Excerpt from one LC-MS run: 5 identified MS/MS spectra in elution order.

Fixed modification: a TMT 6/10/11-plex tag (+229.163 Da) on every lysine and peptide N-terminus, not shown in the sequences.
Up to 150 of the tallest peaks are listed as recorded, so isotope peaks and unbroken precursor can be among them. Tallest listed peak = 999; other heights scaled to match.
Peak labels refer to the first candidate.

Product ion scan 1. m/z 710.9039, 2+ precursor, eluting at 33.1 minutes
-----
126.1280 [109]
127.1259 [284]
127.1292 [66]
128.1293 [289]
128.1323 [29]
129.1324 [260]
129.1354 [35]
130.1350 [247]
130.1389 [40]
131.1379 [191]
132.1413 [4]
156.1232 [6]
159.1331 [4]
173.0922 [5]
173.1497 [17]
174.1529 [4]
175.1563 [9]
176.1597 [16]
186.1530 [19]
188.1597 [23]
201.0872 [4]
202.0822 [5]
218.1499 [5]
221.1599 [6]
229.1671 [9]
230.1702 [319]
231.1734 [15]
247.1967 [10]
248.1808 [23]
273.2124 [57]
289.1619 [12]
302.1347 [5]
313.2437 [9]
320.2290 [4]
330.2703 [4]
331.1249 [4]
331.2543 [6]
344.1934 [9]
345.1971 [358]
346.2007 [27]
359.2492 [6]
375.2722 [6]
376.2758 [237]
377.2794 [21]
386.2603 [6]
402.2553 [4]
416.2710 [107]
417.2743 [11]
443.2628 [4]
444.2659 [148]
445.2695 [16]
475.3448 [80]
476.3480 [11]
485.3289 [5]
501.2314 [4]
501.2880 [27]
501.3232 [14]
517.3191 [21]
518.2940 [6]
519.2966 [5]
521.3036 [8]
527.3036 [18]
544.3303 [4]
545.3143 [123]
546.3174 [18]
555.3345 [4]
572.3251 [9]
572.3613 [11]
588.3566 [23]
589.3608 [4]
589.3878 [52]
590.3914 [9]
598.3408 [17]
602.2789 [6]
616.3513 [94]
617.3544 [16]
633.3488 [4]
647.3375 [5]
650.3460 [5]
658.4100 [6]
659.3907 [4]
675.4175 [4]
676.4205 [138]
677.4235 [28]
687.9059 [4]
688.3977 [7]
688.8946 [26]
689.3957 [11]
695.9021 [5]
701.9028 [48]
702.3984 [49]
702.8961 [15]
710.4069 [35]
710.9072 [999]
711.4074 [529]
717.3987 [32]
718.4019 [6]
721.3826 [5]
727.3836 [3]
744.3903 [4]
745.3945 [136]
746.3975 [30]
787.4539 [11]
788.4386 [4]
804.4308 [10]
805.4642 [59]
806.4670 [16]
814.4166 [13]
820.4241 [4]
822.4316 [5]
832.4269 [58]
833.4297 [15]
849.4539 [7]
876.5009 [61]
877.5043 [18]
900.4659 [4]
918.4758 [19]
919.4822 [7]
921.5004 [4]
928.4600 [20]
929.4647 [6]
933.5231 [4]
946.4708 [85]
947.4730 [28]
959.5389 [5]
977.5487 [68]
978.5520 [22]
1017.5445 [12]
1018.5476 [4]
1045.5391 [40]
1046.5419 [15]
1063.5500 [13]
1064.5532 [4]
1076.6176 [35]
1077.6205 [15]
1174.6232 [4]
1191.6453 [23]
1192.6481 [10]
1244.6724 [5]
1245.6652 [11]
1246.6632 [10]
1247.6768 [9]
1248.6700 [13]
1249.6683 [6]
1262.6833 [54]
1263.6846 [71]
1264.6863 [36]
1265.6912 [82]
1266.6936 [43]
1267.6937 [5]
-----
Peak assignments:
| m/z | ion |
|---|---|
| 710.9072 | parent 2+ |
| 711.4074 | parent 2+ iso1 |
| 345.1971 | b(1) |
| 230.1702 | intact tag |
| 128.1293 | reporter |
| 127.1259 | reporter |
| 129.1324 | reporter |
| 130.1350 | reporter |
| 376.2758 | y(1) |
| 131.1379 | reporter |
| 444.2659 | b(2) |
| 676.4205 | y(4) |
| 745.3945 | b(5) |
| 545.3143 | b(3) |
| 126.1280 | reporter |
| 416.2710 | a(2) |
| 616.3513 | b(4) |
| 946.4708 | b(7) |
| 475.3448 | y(2) |
| 977.5487 | y(7) |
| 127.1292 | reporter |
| 876.5009 | y(6) |
| 805.4642 | y(5) |
| 832.4269 | b(6) |
| 589.3878 | y(3) |
| 702.3984 | parent-NH3 2+ |
| 701.9028 | parent-H2O 2+ |
| 1045.5391 | b(8) |
| 130.1389 | reporter |
| 129.1354 | reporter |
| 1076.6176 | y(8) |
| 717.3987 | a(5) |
| 746.3975 | b(5) iso1 |
| 128.1323 | reporter |
| 677.4235 | y(4) iso1 |
| 947.4730 | b(7) iso1 |
| 346.2007 | b(1) iso1 |
| 588.3566 | a(4) |
| 978.5520 | y(7) iso1 |
| 377.2794 | y(1) iso1 |
| 517.3191 | a(3) |
| 928.4600 | b(7)-H2O |
| 918.4758 | a(7) |
| 527.3036 | b(3)-H2O |
| 546.3174 | b(3) iso1 |
| 877.5043 | y(6) iso1 |
| 598.3408 | b(4)-H2O |
| 617.3544 | b(4) iso1 |
| 445.2695 | b(2) iso1 |
| 806.4670 | y(5) iso1 |
| 1046.5419 | b(8) iso1 |
| 833.4297 | b(6) iso1 |
| 231.1734 | intact tag iso1 |
| 702.8961 | parent-NH3 2+ iso1 |
| 1077.6205 | y(8) iso1 |
| 814.4166 | b(6)-H2O |
| 1017.5445 | a(8) |
| 417.2743 | a(2) iso1 |
| 787.4539 | y(5)-H2O |
| 572.3613 | y(3)-NH3 |
| 476.3480 | y(2) iso1 |
| 804.4308 | a(6) |
| 590.3914 | y(3) iso1 |
| 919.4822 | a(7) iso1 |
| 929.4647 | b(7)-H2O iso1 |
| 718.4019 | a(5) iso1 |
| 658.4100 | y(4)-H2O |
| 359.2492 | y(1)-NH3 |
| 302.1347 | internal TAE |
| 959.5389 | y(7)-H2O |
| 202.0822 | internal SN |
| 173.0922 | internal TA |
| 132.1413 | reporter iso1 |
| 201.0872 | internal AE |
| 589.3608 | a(4) iso1 |
| 1018.5476 | a(8) iso1 |
| 788.4386 | y(5)-NH3 |
| 331.1249 | internal ESN |
| 659.3907 | y(4)-NH3 |
| 727.3836 | b(5)-H2O |
Sequence: DVTAESNVK (prob. 99%)
Share of listed intensity explained: 87% | Bond coverage: 8 of 8 | Stretches of unproven order: none

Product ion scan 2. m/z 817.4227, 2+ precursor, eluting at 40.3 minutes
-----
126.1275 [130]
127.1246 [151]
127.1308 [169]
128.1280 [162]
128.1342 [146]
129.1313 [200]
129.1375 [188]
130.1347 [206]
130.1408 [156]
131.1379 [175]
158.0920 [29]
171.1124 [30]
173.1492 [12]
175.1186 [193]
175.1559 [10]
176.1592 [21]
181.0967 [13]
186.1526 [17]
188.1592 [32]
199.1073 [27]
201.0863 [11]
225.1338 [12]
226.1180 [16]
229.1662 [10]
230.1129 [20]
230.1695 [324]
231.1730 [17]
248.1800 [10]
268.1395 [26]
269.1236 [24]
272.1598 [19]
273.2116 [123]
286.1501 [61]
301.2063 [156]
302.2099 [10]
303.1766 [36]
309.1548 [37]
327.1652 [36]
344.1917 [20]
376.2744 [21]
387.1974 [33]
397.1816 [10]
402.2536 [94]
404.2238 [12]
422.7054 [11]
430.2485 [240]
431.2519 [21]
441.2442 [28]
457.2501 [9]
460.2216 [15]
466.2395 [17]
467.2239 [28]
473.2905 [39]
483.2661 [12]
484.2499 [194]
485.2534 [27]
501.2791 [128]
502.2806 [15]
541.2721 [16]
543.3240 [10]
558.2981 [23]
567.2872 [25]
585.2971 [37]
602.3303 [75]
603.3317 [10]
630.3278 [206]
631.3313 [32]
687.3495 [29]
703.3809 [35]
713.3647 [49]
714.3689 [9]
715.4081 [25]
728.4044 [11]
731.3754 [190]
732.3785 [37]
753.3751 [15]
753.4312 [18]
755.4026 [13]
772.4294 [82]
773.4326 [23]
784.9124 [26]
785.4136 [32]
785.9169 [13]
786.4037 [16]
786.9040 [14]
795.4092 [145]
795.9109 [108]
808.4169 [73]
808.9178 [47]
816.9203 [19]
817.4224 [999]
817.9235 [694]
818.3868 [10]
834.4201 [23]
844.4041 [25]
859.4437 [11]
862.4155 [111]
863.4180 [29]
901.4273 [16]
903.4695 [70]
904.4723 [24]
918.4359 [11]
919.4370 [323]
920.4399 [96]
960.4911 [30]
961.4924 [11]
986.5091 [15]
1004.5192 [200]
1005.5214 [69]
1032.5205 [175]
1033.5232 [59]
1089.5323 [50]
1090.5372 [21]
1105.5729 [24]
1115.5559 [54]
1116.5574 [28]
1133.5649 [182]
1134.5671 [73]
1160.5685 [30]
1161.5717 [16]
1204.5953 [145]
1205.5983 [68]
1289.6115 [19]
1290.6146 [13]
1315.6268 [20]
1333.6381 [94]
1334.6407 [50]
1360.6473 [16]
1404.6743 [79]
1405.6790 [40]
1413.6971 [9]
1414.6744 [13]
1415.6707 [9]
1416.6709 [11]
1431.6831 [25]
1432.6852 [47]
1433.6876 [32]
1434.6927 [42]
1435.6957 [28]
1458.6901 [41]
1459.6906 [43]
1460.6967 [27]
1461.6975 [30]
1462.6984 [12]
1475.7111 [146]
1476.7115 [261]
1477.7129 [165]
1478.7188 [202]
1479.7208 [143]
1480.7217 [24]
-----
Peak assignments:
| m/z | ion |
|---|---|
| 817.4224 | parent 2+ |
| 817.9235 | parent 2+ iso1 |
| 230.1695 | intact tag |
| 919.4370 | b(7) |
| 430.2485 | b(2) |
| 130.1347 | reporter |
| 630.3278 | b(4) |
| 129.1313 | reporter |
| 1004.5192 | y(9) |
| 484.2499 | y(4)-NH3 |
| 175.1186 | y(1) |
| 731.3754 | b(5) |
| 129.1375 | reporter |
| 1133.5649 | b(9) |
| 131.1379 | reporter |
| 1032.5205 | b(8) |
| 127.1308 | reporter |
| 128.1280 | reporter |
| 301.2063 | b(1) |
| 130.1408 | reporter |
| 127.1246 | reporter |
| 128.1342 | reporter |
| 1204.5953 | y(11) |
| 126.1275 | reporter |
| 273.2116 | a(1) |
| 862.4155 | b(6) |
| 920.4399 | b(7) iso1 |
| 402.2536 | a(2) |
| 1333.6381 | y(12) |
| 772.4294 | y(7) |
| 602.3303 | y(5) |
| 808.4169 | parent-H2O 2+ |
| 1134.5671 | b(9) iso1 |
| 903.4695 | y(8) |
| 1005.5214 | y(9) iso1 |
| 1205.5983 | y(11) iso1 |
| 286.1501 | y(2)-NH3 |
| 1033.5232 | b(8) iso1 |
| 1115.5559 | b(9)-H2O |
| 1334.6407 | y(12) iso1 |
| 713.3647 | b(5)-H2O |
| 808.9178 | parent-H2O 2+ iso1 |
| 473.2905 | a(3) |
| 309.1548 | internal PTQ-H2O |
| 732.3785 | b(5) iso1 |
| 585.2971 | y(5)-NH3 |
| 303.1766 | y(2) |
| 327.1652 | internal PTQ |
| 703.3809 | a(5) |
| 387.1974 | y(3)-NH3 |
| 631.3313 | b(4) iso1 |
| 171.1124 | internal GL |
| 158.0920 | y(1)-NH3 |
| 863.4180 | b(6) iso1 |
| 1116.5574 | b(9)-H2O iso1 |
| 485.2534 | y(4)-NH3 iso1 |
| 199.1073 | internal TP |
| 844.4041 | b(6)-H2O |
| 567.2872 | y(10) 2+ |
| 715.4081 | y(6) |
| 904.4723 | y(8) iso1 |
| 1105.5729 | a(9) |
| 773.4326 | y(7) iso1 |
| 834.4201 | a(6) |
| 431.2519 | b(2) iso1 |
| 230.1129 | internal TQ |
| 1315.6268 | y(12)-H2O |
| 272.1598 | internal GLT |
| 231.1730 | intact tag iso1 |
| 901.4273 | b(7)-H2O |
| 986.5091 | y(9)-H2O |
| 755.4026 | y(7)-NH3 |
| 181.0967 | internal TP-H2O |
| 404.2238 | y(3) |
| 483.2661 | y(4)-H2O |
| 201.0863 | internal EA |
| 603.3317 | y(5) iso1 |
| 302.2099 | b(1) iso1 |
| 714.3689 | b(5)-H2O iso1 |
Sequence: AEAETMGLTPTQR (prob. 99%)
Share of listed intensity explained: 75% | Bond coverage: 12 of 12 | Stretches of unproven order: none

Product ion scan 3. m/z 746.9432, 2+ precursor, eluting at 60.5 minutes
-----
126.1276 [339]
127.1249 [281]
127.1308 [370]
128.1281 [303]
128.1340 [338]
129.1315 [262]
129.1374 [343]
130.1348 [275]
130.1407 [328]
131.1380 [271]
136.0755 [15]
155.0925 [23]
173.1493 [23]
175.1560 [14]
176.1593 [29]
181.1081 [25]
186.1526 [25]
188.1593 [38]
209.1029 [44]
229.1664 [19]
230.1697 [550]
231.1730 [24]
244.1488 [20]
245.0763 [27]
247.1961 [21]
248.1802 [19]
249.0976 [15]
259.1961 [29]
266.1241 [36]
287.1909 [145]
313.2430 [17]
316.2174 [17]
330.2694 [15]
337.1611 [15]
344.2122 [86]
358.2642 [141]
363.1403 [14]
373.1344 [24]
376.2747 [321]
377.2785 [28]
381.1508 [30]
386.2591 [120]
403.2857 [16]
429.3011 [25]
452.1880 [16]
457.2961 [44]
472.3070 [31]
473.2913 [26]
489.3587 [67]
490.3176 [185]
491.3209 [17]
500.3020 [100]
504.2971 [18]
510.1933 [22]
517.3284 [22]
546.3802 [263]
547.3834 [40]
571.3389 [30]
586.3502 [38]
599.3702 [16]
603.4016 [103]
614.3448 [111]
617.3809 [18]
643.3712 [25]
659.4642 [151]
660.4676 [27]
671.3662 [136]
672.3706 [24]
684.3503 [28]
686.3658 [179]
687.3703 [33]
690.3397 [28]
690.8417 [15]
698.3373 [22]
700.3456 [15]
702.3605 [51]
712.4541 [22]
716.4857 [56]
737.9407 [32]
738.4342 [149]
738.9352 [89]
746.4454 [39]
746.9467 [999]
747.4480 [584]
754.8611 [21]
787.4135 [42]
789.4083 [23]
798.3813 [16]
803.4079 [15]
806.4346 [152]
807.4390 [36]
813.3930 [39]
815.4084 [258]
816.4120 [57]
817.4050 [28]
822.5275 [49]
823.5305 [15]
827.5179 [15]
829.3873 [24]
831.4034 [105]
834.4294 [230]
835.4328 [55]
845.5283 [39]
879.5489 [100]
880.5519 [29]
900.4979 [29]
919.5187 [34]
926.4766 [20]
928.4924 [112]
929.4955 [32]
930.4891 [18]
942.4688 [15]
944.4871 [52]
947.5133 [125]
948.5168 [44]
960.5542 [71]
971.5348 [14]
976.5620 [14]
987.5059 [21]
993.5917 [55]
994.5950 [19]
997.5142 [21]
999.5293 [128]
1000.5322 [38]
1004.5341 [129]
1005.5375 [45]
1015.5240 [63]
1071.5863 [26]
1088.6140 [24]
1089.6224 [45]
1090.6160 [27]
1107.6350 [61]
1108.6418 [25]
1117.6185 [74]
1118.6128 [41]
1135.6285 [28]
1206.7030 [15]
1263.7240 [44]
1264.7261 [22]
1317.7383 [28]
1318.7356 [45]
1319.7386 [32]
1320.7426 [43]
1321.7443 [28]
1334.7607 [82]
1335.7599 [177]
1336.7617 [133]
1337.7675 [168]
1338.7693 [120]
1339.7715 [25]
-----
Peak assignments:
| m/z | ion |
|---|---|
| 746.9467 | parent 2+ |
| 747.4480 | parent 2+ iso1 |
| 230.1697 | intact tag |
| 127.1308 | reporter |
| 129.1374 | reporter |
| 126.1276 | reporter |
| 128.1340 | reporter |
| 130.1407 | reporter |
| 376.2747 | y(1) |
| 128.1281 | reporter |
| 127.1249 | reporter |
| 130.1348 | reporter |
| 131.1380 | reporter |
| 546.3802 | y(3) |
| 129.1315 | reporter |
| 834.4294 | b(6) |
| 806.4346 | a(6) |
| 659.4642 | y(4) |
| 738.4342 | parent-NH3 2+ |
| 287.1909 | b(1) |
| 358.2642 | a(2) |
| 671.3662 | b(5) |
| 1004.5341 | b(8) |
| 947.5133 | b(7) |
| 386.2591 | b(2) |
| 614.3448 | b(4) |
| 500.3020 | b(3) |
| 879.5489 | y(6) |
| 738.9352 | parent-NH3 2+ iso1 |
| 1117.6185 | b(9) |
| 489.3587 | y(2) |
| 1107.6350 | y(8) |
| 835.4328 | b(6) iso1 |
| 993.5917 | y(7) |
| 822.5275 | y(5) |
| 1089.6224 | a(9) |
| 1005.5375 | b(8) iso1 |
| 948.5168 | b(7) iso1 |
| 1118.6128 | b(9) iso1 |
| 547.3834 | y(3) iso1 |
| 586.3502 | a(4) |
| 807.4390 | a(6) iso1 |
| 919.5187 | a(7) |
| 737.9407 | parent-H2O 2+ |
| 472.3070 | a(3) |
| 259.1961 | a(1) |
| 880.5519 | y(6) iso1 |
| 377.2785 | y(1) iso1 |
| 817.4050 | b(6)-NH3 |
| 660.4676 | y(4) iso1 |
| 643.3712 | a(5) |
| 1108.6418 | y(8) iso1 |
| 231.1730 | intact tag iso1 |
| 672.3706 | b(5) iso1 |
| 987.5059 | b(8)-NH3 |
| 994.5950 | y(7) iso1 |
| 136.0755 | imm. Y |
| 1206.7030 | y(9) |
| 823.5305 | y(5) iso1 |
| 976.5620 | y(7)-NH3 |
Sequence: GVNNGYLGLK (prob. 99%)
Share of listed intensity explained: 69% | Bond coverage: 9 of 9 | Stretches of unproven order: none

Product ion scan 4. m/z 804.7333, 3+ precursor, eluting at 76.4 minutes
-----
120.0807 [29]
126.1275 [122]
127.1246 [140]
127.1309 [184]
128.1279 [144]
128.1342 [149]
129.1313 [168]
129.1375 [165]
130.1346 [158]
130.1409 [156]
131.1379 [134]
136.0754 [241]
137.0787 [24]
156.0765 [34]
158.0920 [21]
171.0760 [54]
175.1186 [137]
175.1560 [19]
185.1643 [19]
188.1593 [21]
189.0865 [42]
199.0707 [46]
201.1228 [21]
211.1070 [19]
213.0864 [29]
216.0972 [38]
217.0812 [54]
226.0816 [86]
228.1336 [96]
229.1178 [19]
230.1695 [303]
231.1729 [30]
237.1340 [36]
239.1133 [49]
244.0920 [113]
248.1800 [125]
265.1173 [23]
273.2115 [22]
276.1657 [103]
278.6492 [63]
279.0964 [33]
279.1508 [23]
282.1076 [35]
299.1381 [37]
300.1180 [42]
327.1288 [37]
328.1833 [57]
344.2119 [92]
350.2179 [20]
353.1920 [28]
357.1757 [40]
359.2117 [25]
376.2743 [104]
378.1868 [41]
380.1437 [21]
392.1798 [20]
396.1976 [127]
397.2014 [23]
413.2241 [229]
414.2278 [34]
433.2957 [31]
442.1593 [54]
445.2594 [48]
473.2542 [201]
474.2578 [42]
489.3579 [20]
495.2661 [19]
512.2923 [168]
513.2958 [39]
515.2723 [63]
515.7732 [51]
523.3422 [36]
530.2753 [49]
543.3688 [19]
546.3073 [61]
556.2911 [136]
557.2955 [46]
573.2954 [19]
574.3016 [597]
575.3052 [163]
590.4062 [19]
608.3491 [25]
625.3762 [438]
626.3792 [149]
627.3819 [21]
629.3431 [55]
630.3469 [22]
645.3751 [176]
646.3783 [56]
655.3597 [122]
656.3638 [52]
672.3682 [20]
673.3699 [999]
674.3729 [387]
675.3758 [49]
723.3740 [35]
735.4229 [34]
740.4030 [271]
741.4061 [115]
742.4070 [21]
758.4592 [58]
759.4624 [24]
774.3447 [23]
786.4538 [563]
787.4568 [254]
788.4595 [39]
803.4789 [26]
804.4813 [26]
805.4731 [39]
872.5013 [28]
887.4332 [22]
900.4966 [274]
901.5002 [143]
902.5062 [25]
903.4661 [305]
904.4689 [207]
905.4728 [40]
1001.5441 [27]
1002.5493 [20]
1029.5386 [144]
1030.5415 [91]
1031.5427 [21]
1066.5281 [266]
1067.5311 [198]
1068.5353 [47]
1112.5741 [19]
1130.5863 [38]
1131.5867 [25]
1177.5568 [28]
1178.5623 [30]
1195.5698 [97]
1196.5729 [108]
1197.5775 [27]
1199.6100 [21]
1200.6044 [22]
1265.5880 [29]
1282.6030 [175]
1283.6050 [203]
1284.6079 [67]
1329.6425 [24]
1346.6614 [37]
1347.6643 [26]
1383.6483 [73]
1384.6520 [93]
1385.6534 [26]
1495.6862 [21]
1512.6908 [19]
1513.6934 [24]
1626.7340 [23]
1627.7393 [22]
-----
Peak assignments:
| m/z | ion |
|---|---|
| 673.3699 | b(4) |
| 574.3016 | b(3) |
| 786.4538 | b(5) |
| 625.3762 | y(5) |
| 674.3729 | b(4) iso1 |
| 903.4661 | y(7) |
| 230.1695 | intact tag |
| 900.4966 | b(6) |
| 740.4030 | y(6) |
| 1066.5281 | y(8) |
| 787.4568 | b(5) iso1 |
| 136.0754 | imm. Y |
| 413.2241 | y(3) |
| 904.4689 | y(7) iso1 |
| 1283.6050 | y(10) iso1 |
| 473.2542 | b(2) |
| 1067.5311 | y(8) iso1 |
| 127.1309 | reporter |
| 645.3751 | a(4) |
| 1282.6030 | y(10) |
| 512.2923 | y(4) |
| 129.1313 | reporter |
| 129.1375 | reporter |
| 575.3052 | b(3) iso1 |
| 130.1346 | reporter |
| 130.1409 | reporter |
| 626.3792 | y(5) iso1 |
| 128.1342 | reporter |
| 1029.5386 | b(7) |
| 128.1279 | reporter |
| 901.5002 | b(6) iso1 |
| 127.1246 | reporter |
| 175.1186 | y(1) |
| 556.2911 | b(3)-H2O |
| 131.1379 | reporter |
| 396.1976 | y(3)-NH3 |
| 126.1275 | reporter |
| 655.3597 | b(4)-H2O |
| 741.4061 | y(6) iso1 |
| 244.0920 | internal NE |
| 1196.5729 | y(9) iso1 |
| 276.1657 | y(2) |
| 1195.5698 | y(9) |
| 228.1336 | internal LN |
| 1384.6520 | y(11) iso1 |
| 344.2119 | b(1) |
| 1030.5415 | b(7) iso1 |
| 226.0816 | internal NE-H2O |
| 1383.6483 | y(11) |
| 1284.6079 | y(10) iso2 |
| 546.3073 | a(3) |
| 758.4592 | a(5) |
| 328.1833 | internal DLV |
| 646.3783 | a(4) iso1 |
| 171.0760 | internal TS-H2O |
| 442.1593 | internal YYD |
| 217.0812 | internal SE |
| 656.3638 | b(4)-H2O iso1 |
| 675.3758 | b(4) iso2 |
| 239.1133 | internal HT |
| 445.2594 | a(2) |
| 1068.5353 | y(8) iso2 |
| 557.2955 | b(3)-H2O iso1 |
| 199.0707 | internal SE-H2O |
| 189.0865 | internal TS |
| 474.2578 | b(2) iso1 |
| 357.1757 | internal LNE |
| 905.4728 | y(7) iso2 |
| 788.4595 | b(5) iso2 |
| 513.2958 | y(4) iso1 |
| 216.0972 | internal NE-CO |
| 1130.5863 | b(8) |
| 1346.6614 | b(10) |
| 237.1340 | internal VH |
| 723.3740 | y(6)-NH3 |
| 414.2278 | y(3) iso1 |
| 279.0964 | internal YD |
| 1178.5623 | y(9)-H2O iso1 |
| 231.1729 | intact tag iso1 |
| 1177.5568 | y(9)-H2O |
| 872.5013 | a(6) |
| 1197.5775 | y(9) iso2 |
| 1001.5441 | a(7) |
| 1385.6534 | y(11) iso2 |
| 1347.6643 | b(10) iso1 |
| 902.5062 | b(6) iso2 |
| 608.3491 | y(5)-NH3 |
| 1131.5867 | b(8) iso1 |
| 1329.6425 | b(10)-NH3 |
| 1513.6934 | y(12) iso1 |
| 759.4624 | a(5) iso1 |
| 137.0787 | imm. Y iso1 |
| 397.2014 | y(3)-NH3 iso1 |
| 1626.7340 | y(13) |
| 1627.7393 | y(13) iso1 |
| 1200.6044 | b(9)-H2O iso1 |
| 380.1437 | internal SEY |
| 1031.5427 | b(7) iso2 |
| 201.1228 | internal TV |
| 742.4070 | y(6) iso2 |
| 158.0920 | y(1)-NH3 |
| 1199.6100 | b(9)-H2O |
| 627.3819 | y(5) iso2 |
| 1002.5493 | a(7) iso1 |
| 350.2179 | internal LVH |
| 392.1798 | internal YDL |
| 495.2661 | y(4)-NH3 |
| 1512.6908 | y(12) |
| 229.1178 | internal DL |
| 1112.5741 | b(8)-H2O |
Sequence: NETVLNETSEYYDLVHTR (prob. 99%)
Share of listed intensity explained: 90% | Bond coverage: 17 of 17 | Stretches of unproven order: none

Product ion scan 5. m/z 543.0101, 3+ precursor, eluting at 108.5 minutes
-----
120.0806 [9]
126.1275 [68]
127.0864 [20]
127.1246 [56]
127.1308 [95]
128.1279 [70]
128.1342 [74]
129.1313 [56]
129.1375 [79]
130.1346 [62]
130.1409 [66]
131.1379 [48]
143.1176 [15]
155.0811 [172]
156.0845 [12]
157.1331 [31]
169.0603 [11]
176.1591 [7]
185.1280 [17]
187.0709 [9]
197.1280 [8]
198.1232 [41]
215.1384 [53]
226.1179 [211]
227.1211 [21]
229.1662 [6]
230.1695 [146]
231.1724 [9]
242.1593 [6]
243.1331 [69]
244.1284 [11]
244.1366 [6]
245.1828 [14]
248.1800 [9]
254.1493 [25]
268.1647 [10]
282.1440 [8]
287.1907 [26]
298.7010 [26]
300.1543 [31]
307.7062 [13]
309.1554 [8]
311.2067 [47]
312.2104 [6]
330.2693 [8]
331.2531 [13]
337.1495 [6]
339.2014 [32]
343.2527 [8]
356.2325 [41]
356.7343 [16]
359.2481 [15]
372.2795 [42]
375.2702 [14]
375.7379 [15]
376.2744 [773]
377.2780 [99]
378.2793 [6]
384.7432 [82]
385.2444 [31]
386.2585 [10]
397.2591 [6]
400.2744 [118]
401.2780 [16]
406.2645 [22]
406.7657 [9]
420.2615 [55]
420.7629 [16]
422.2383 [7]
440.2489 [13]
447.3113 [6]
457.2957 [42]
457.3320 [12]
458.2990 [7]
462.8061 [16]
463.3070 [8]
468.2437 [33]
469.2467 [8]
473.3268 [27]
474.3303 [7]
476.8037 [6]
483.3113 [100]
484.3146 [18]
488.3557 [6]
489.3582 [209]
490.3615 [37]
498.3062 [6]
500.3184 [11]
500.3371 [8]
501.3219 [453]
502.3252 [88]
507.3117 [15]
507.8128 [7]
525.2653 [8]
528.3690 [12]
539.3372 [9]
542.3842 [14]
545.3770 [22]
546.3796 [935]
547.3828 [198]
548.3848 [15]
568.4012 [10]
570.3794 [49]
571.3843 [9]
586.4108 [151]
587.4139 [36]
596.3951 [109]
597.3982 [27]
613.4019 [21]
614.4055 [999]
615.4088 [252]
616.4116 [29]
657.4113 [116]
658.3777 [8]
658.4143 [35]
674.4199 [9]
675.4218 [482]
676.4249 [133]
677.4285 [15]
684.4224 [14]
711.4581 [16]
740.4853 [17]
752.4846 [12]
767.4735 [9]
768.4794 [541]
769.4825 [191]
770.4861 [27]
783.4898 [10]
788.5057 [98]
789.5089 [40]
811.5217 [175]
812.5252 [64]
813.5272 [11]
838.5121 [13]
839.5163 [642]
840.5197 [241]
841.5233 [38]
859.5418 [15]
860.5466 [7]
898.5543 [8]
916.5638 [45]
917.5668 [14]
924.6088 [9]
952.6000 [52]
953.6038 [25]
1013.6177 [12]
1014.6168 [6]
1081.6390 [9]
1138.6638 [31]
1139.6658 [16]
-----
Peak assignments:
| m/z | ion |
|---|---|
| 614.4055 | b(4) |
| 546.3796 | y(3) |
| 376.2744 | y(1) |
| 839.5163 | b(7) |
| 768.4794 | b(6) |
| 675.4218 | y(4) |
| 501.3219 | b(3) |
| 615.4088 | b(4) iso1 |
| 840.5197 | b(7) iso1 |
| 226.1179 | internal PGA |
| 489.3582 | y(2) |
| 547.3828 | y(3) iso1 |
| 769.4825 | b(6) iso1 |
| 811.5217 | a(7) |
| 155.0811 | internal PG |
| 586.4108 | a(4) |
| 230.1695 | intact tag |
| 676.4249 | y(4) iso1 |
| 400.2744 | b(2) |
| 657.4113 | y(4)-H2O |
| 596.3951 | b(4)-H2O |
| 483.3113 | b(3)-H2O |
| 377.2780 | y(1) iso1 |
| 788.5057 | y(5) |
| 127.1308 | reporter |
| 502.3252 | b(3) iso1 |
| 129.1375 | reporter |
| 128.1342 | reporter |
| 128.1279 | reporter |
| 243.1331 | internal LE |
| 126.1275 | reporter |
| 130.1409 | reporter |
| 812.5252 | a(7) iso1 |
| 130.1346 | reporter |
| 127.1246 | reporter |
| 129.1313 | reporter |
| 215.1384 | internal IT |
| 952.6000 | b(8) |
| 131.1379 | reporter |
| 916.5638 | y(7) |
| 372.2795 | a(2) |
| 789.5089 | y(5) iso1 |
| 841.5233 | b(7) iso2 |
| 490.3615 | y(2) iso1 |
| 587.4139 | a(4) iso1 |
| 658.4143 | y(4)-H2O iso1 |
| 468.2437 | internal PGALE |
| 339.2014 | internal LPGA |
| 1138.6638 | b(10) |
| 300.1543 | internal LEG |
| 157.1331 | internal AL-CO |
| 616.4116 | b(4) iso2 |
| 597.3982 | b(4)-H2O iso1 |
| 770.4861 | b(6) iso2 |
| 473.3268 | a(3) |
| 287.1907 | b(1) |
| 953.6038 | b(8) iso1 |
| 227.1211 | internal PGA iso1 |
| 127.0864 | internal PG-CO |
| 484.3146 | b(3)-H2O iso1 |
| 740.4853 | a(6) |
| 185.1280 | internal AL |
| 711.4581 | b(5) |
| 1139.6658 | b(10) iso1 |
| 401.2780 | b(2) iso1 |
| 859.5418 | y(6) |
| 359.2481 | y(1)-NH3 |
| 677.4285 | y(4) iso2 |
| 507.3117 | y(8) 2+ |
| 548.3848 | y(3) iso2 |
| 917.5668 | y(7) iso1 |
| 245.1828 | y(2) 2+ |
| 156.0845 | internal PG iso1 |
| 1013.6177 | y(8) |
| 528.3690 | y(3)-H2O |
| 169.0603 | internal EG-H2O |
| 813.5272 | a(7) iso2 |
| 268.1647 | internal LPG |
| 1081.6390 | b(9) |
| 187.0709 | internal EG |
| 231.1724 | intact tag iso1 |
| 924.6088 | a(8) |
| 525.2653 | internal PGALEG |
| 282.1440 | internal LEG-H2O |
| 197.1280 | internal IT-H2O |
| 898.5543 | y(7)-H2O |
| 469.2467 | internal PGALE iso1 |
| 860.5466 | y(6) iso1 |
| 507.8128 | y(8) 2+ iso1 |
| 474.3303 | a(3) iso1 |
| 378.2793 | y(1) iso2 |
| 498.3062 | y(8)-H2O 2+ |
| 244.1366 | internal LE iso1 |
| 1014.6168 | y(8) iso1 |
Sequence: GITLPGALEGIK (prob. 99%)
Share of listed intensity explained: 91% | Bond coverage: 11 of 11 | Stretches of unproven order: none

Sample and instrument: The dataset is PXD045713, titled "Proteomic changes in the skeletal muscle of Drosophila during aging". The sample was sourced from Drosophila melanogaster. Recorded for this sample: run type: fraction series; strain: w1118; material: thorax (skeletal muscle), male; mixed conditions: age 1 week and 8 weeks; fraction: 4. Digestion enzyme: trypsin. Which instrument and fragmentation? Orbitrap Fusion and HCD.